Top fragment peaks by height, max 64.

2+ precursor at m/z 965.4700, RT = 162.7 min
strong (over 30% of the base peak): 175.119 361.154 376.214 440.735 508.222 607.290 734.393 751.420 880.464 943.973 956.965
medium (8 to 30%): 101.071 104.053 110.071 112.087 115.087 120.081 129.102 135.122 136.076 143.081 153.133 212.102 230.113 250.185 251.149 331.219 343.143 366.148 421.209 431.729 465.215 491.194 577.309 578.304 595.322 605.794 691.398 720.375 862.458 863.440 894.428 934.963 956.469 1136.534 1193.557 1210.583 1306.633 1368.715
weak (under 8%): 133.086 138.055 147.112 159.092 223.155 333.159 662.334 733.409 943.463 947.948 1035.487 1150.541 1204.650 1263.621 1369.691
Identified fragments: 175.119 y1 +R, 331.219 y2 +R, 751.420 y6, 880.464 y7 +E, 1210.583 y11, 605.794 y11²⁺, 662.334 y12²⁺ +L, 143.081 b1 +[Carbamyl]-V, 230.113 b2 +S, 361.154 b3 +M, 508.222 b4 +F, 607.290 b5 +V, 720.375 b6 +L, 733.409 y6-H2O, 734.393 y6-NH3, 862.458 y7-H2O, 863.440 y7-NH3, 1035.487 y9-NH3, 1136.534 y10-NH3, 1193.557 y11-NH3, 1306.633 y12-NH3, 212.102 b2-H2O, 343.143 b3-H2O, 115.087 a1, 333.159 a3, 956.469 parent-H2O²⁺, 956.965 parent-NH3²⁺, 366.148 internal SMF, 421.209 internal EPPP, 465.215 internal SMFV, 577.309 internal PPPER, 104.053 immonium M, 112.087 immonium R-NH3, 120.081 immonium F
Candidate peptides:
* [Carbamyl]-VSMFVLGTGDEPPPERR - 90%
Modifications: carbamylation on the N-terminus; Monoisotopic mass: 1928.9414 Da; Mass error: -8.3 ppm; Matched intensity: 63%; Backbone bonds with an ion: 10 of 16; Precursor neutral mass: 1928.925 Da; Order not fixed by the main ion series: G7-D10, P12-E15

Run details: The sample is from Homo sapiens. The digest was prepared with trypsin. Which fragmentation method? HCD.